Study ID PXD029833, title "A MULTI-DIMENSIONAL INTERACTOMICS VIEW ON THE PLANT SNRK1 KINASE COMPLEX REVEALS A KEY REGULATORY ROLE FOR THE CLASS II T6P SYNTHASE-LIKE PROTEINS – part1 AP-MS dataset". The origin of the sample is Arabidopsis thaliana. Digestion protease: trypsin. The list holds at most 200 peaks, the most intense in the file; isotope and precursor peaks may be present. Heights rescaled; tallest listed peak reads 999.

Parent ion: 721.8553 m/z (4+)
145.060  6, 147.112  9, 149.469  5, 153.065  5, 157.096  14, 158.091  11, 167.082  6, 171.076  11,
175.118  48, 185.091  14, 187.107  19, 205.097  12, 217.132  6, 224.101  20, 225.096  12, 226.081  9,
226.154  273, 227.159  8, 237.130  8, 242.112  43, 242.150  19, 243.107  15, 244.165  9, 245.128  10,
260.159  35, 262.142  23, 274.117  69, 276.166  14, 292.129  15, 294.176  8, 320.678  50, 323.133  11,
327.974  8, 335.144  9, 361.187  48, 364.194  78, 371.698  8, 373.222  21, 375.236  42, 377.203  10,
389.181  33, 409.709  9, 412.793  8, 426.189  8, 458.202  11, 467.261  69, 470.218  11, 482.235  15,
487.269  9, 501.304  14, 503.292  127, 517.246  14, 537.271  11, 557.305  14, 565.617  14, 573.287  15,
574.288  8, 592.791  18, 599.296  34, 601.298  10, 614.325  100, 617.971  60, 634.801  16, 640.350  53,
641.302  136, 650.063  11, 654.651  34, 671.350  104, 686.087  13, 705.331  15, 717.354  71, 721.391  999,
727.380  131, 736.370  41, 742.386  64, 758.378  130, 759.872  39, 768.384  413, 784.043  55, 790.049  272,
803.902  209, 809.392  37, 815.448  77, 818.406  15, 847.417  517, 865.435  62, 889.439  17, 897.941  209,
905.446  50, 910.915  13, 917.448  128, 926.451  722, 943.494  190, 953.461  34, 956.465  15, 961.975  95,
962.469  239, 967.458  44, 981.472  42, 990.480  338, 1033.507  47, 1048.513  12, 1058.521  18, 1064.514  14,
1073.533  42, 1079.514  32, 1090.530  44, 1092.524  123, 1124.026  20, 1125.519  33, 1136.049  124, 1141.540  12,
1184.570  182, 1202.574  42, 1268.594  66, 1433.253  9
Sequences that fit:
1. GSFPKPSGFGAGTSAPR(+14.02)PQSNDSHQLSR (prob. 0.85)
Intensity explained: 68%
Bonds covered: 20 of 27
Observed mass: 2883.392 Da
Residues whose order the peaks leave open: G1-S2, P16-R17, P18-D22, L26-S27
Peak annotations:
m/z 926.451: y17(2+)
m/z 847.417: y15(2+)
m/z 768.384: y13(2+)
m/z 990.480: y19(2+)
m/z 226.154: int(PK)
m/z 790.049: y23(3+)
m/z 962.469: b10
m/z 803.902: y14(2+)
m/z 897.941: y16(2+)
m/z 1184.570: y23(2+)
m/z 727.380: y6
m/z 758.378: b8
m/z 917.448: y17-H2O(2+)
m/z 503.292: y4
m/z 1136.049: y22(2+)
m/z 1092.524: y21(2+)
m/z 614.325: b6
m/z 961.975: y18(2+)
m/z 364.194: y6(2+)
m/z 717.354: parent-H2O(4+)
m/z 274.117: b3-H2O
m/z 467.261: int(PKPSG)
m/z 1268.594: y11
m/z 617.971: y17(3+)
m/z 640.350: y5
m/z 905.446: b9
m/z 320.678: y5(2+)
m/z 361.187: a4
m/z 175.118: y1
m/z 1033.507: b11
m/z 1090.530: b12
m/z 242.112: int(PSG)
m/z 981.472: y19-H2O(2+)
m/z 375.236: y3
m/z 759.872: y13-NH3(2+)
m/z 953.461: y18-NH3(2+)
m/z 389.181: b4
m/z 1079.514: b22(2+)
m/z 373.222: int(FPK)
m/z 224.101: int(PSG-H2O)
m/z 242.150: int(QL)
m/z 634.801: y11(2+)
m/z 292.129: b3
m/z 185.091: int(PS)
m/z 157.096: int(PS-CO)
m/z 225.096: int(SH)
m/z 205.097: int(GF)
m/z 158.091: y1-NH3
m/z 470.218: y8-NH3(2+)
m/z 245.128: int(FP)
m/z 227.159: int(PK) M+1
m/z 145.060: b2
m/z 217.132: int(FP-CO)
m/z 167.082: int(PS-H2O)